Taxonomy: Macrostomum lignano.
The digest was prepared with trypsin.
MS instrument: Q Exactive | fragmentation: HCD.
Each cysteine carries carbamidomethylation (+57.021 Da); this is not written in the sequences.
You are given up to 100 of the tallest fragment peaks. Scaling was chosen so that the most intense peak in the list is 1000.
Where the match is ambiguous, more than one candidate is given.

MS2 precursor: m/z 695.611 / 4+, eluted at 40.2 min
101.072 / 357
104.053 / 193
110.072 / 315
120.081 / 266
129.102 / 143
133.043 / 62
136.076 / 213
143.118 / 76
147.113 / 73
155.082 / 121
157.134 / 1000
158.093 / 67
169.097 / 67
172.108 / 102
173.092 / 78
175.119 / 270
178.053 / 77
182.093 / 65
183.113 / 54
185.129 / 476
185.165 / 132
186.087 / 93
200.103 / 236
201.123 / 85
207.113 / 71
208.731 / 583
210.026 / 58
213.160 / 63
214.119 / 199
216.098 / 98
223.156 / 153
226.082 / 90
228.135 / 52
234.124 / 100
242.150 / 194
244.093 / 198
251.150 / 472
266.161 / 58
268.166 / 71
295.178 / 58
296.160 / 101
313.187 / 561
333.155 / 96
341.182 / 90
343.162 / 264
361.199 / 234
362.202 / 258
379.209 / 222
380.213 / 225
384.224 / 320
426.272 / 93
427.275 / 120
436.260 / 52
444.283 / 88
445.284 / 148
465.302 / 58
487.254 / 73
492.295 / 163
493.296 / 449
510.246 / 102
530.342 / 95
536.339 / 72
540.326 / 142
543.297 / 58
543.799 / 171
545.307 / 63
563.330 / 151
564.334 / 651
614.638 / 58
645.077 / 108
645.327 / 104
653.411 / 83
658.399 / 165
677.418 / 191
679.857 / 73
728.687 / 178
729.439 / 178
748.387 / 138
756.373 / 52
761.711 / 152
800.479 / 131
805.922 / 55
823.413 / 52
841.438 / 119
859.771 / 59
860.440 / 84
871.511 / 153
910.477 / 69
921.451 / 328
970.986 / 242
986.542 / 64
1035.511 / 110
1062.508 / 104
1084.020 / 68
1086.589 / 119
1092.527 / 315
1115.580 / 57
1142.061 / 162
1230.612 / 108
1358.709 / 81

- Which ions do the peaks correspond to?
  157.134 a2 | 313.187 b3 | 185.129 b2 | 101.072 imm Q | 921.451 y16 2+ | 384.224 b4 | 110.072 imm H | 1092.527 y19 2+ | 175.119 y1 | 343.162 internal VNE | 970.986 y17 2+ | 214.119 internal AAA | 729.439 y6 | 728.687 y19 3+ | 658.399 y5 | 1142.061 y20 2+ | 871.511 y8 | 761.711 y20 3+ | 748.387 y13 2+ | 800.479 y7 | 841.438 y15 2+ | 1035.511 y18 2+ | 1230.612 y11 | 296.160 b3-NH3 | 530.342 y4 | 426.272 internal IQAI | 1358.709 y12 | 679.857 y12 2+ | 1084.020 y19-NH3 2+ | 158.093 y1-NH3 | 986.542 y9 | 133.043 imm C(cam) | 295.178 b3-H2O | 614.638 y16 3+ | 1115.580 y10 | 436.260 y8 2+

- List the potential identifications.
  AIQAIVNEVCSVHKDEDAAAQNIKR - very strong, 99%

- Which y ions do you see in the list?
  y1, y4, y5, y6, y7, y8, y9, y10, y11, y12, y13, y15, y16, y17, y18, y19 and y20.

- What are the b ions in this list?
  b2, b3 and b4.